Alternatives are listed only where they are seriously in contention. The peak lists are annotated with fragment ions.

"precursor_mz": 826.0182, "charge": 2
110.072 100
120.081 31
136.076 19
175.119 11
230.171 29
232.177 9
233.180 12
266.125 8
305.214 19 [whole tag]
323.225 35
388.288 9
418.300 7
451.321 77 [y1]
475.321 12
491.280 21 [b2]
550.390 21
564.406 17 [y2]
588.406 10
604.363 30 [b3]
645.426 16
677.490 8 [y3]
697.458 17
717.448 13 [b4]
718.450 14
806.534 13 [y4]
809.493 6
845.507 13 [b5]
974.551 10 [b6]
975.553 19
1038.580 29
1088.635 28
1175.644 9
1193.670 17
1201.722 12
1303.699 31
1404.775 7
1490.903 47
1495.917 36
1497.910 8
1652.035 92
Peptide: [TMTpro]-GELIQELIK[TMTpro] - 0.99
Modifications: a TMTpro tag on the N-terminus and a TMTpro tag on K9
Elemental formula: C63[13C]14H133N13[15N]4O21
Theoretical neutral mass: 1650.0213 Da
Intensity explained: 24%
Cleavages seen: 7 of 8
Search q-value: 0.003
Source protein: Phosphatidate phosphatase LPIN3 (LPIN3, Q9BQK8)
Position in protein: 791-799
Species: Homo sapiens
Measured neutral mass: 1650.022 Da

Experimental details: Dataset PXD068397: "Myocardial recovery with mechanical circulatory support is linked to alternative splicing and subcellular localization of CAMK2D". Sample source (organism): Homo sapiens. The enzyme used for digestion was trypsin. The instrument was Q Exactive HF-X. Fragment peaks have been charge-reduced to 1+ wherever their charge could be determined.